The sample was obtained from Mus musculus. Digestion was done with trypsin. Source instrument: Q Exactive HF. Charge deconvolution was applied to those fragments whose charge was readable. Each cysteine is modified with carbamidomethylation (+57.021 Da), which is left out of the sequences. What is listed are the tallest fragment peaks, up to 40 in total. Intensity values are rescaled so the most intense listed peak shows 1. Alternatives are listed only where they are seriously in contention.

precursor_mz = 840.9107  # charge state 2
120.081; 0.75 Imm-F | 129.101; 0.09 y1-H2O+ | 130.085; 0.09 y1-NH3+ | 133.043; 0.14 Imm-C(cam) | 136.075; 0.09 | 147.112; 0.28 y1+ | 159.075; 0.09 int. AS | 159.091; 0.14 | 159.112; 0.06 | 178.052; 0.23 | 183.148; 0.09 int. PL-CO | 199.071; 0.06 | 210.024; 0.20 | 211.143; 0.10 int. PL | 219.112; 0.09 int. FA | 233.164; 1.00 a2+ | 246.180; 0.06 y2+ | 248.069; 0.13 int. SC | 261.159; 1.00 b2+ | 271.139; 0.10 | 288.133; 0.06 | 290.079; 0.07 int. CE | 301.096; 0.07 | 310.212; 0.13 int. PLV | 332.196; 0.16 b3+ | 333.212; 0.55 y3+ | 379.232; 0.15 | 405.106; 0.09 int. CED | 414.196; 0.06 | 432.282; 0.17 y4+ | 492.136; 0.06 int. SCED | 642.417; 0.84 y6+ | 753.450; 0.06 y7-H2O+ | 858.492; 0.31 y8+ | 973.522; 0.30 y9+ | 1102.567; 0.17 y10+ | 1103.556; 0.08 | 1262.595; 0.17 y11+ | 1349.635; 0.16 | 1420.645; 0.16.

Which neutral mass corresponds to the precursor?
Computed: 1679.807 Da. Method: (m/z − 1.00728) × 2.

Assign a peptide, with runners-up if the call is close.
{"LFASCEDSEPLVSVK": "99%"}

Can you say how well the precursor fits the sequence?
Since the calculated m/z is 840.9111, the error works out to -0.5 ppm.